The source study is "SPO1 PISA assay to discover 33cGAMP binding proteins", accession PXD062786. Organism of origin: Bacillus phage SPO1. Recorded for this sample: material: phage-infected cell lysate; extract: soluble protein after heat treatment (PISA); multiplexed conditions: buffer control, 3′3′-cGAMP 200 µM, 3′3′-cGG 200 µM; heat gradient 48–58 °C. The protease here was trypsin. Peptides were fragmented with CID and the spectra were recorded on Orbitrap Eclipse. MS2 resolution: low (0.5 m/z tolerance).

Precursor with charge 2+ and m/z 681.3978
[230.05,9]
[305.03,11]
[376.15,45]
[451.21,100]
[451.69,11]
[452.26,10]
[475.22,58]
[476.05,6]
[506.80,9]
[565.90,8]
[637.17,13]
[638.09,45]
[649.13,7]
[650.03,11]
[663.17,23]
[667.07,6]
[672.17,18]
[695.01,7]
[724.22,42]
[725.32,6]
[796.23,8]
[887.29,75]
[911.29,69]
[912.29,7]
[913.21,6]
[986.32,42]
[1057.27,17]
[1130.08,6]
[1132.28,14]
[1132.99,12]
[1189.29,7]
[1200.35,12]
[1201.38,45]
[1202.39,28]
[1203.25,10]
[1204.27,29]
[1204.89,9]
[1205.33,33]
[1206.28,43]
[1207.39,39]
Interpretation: (+304.21)-AVYGTDK(+304.21)
Chance of being right: 0.99
Modifications: a TMTpro tag on the N-terminus and a TMTpro tag on K7 | Elemental formula: C49[13C]14H102N10[15N]4O18 | Bond coverage: 6 of 6 | Precursor neutral mass: 1360.781 Da | Order taken from the database: none
Ions assigned:
- y1, 451.21
- y3, 667.07
- y4, 724.22
- y5, 887.29
- y6, 986.32
- b1, 376.15
- b2, 475.22
- b3, 638.09
- b4, 695.01
- b5, 796.23
- b6, 911.29
- y3-H2O, 649.13
- precursor-H2O²⁺, 672.17
- b2 13C, 476.05
- y4 13C, 725.32
- b6 13C, 912.29